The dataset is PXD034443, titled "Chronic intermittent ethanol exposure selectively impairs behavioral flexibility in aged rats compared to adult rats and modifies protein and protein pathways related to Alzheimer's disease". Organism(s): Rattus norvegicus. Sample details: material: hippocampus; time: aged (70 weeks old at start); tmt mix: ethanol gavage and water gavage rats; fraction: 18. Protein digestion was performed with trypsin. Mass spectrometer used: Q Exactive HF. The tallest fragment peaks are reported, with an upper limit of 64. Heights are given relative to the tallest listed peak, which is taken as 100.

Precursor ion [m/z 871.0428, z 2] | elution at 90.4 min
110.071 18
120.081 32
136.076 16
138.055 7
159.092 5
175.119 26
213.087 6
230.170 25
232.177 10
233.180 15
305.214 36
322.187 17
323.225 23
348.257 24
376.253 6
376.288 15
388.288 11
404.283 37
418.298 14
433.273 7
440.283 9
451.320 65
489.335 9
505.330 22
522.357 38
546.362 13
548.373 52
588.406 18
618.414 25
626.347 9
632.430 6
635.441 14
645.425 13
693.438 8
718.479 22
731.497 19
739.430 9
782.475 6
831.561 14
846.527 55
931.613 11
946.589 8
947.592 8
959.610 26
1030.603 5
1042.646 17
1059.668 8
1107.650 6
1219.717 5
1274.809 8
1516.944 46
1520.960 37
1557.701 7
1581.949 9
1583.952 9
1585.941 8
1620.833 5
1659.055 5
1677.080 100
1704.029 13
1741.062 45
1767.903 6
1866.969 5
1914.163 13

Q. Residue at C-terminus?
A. Lysine, symbol K.

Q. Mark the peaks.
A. y(1)+ at 451.320, y(2)+ at 522.357, y(3)+ at 635.441, y(4)+ at 782.475, b(1)+ at 404.283, b(2)+ at 505.330, b(3)+ at 618.414, b(4)+ at 731.497, b(5)+ at 846.527, b(6)+ at 959.610, y(4)-CH4SO+ at 718.479, y(5)-CH4SO+ at 831.561, y(6)-CH4SO+ at 946.589, y(7)-CH4SO+ at 1059.668, b(7)-CH4SO+ at 1042.646, a(1)+ at 376.288, a(6)+ at 931.613, intact tag at 305.214, y(6)-CH4SO+ isotope at 947.592

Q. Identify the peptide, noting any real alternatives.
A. [+304.2071]-VTLLDIM[+15.9949]IAK[+304.2071]
ID confidence: 99%